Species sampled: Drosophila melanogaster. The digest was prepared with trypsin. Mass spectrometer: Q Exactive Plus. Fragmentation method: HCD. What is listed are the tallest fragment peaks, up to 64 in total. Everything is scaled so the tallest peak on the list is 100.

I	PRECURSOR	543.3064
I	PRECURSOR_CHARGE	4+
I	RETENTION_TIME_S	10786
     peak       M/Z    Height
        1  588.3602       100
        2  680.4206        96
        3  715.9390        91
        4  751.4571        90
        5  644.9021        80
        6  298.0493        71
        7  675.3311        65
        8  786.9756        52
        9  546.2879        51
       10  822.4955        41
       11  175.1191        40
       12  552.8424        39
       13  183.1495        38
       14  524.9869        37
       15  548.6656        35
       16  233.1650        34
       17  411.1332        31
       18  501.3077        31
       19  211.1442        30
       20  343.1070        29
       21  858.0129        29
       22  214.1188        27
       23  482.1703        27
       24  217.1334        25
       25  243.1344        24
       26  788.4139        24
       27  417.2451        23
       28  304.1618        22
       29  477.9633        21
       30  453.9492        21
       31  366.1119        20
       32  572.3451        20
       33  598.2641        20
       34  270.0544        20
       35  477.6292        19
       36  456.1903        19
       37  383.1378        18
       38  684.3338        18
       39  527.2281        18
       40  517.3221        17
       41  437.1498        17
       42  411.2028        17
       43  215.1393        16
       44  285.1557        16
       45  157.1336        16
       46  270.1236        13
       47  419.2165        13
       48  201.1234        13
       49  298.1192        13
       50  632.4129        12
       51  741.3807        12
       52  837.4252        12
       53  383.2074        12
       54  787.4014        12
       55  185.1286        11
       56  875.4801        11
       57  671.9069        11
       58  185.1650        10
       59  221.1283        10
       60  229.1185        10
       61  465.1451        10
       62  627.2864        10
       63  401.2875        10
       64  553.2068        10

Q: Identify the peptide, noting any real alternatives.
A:
- C(nem)NLAAAAAALAAHKLNRPIR: 0.99

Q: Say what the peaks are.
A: y1 (175.1191); y8 2+ (517.3221); y9 2+ (552.8424); y10 2+ (588.3602); y11 2+ (644.9021); y12 2+ (680.4206); y12 3+ (453.9492); y13 2+ (715.9390); y13 3+ (477.6292); y14 2+ (751.4571); y14 3+ (501.3077); y15 2+ (786.9756); y15 3+ (524.9869); y16 2+ (822.4955); y16 3+ (548.6656); y17 2+ (858.0129); y17 3+ (572.3451); b2 (343.1070); b3 (456.1903); b4 (527.2281); b5 (598.2641); y12-NH3 2+ (671.9069); int(LA-CO) (157.1336); int(PI-CO) (183.1495); int(LA) (185.1286); int(PI) (211.1442); int(AAA) (214.1188); int(AAAA) (285.1557); y13 3+ isotope (477.9633)

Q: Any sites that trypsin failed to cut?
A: The peptide has 1, after K14.

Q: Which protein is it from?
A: Aldehyde oxidase 1 (AOX1, Q9VF53), residues 787 to 806.

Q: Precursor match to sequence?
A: theoretical_mz=543.3061; error=+0.5 ppm.

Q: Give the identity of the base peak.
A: Assignment for m/z 588.3602: y10 2+, i.e. the last 10 residues (AAHKLNRPIR), charge 2+.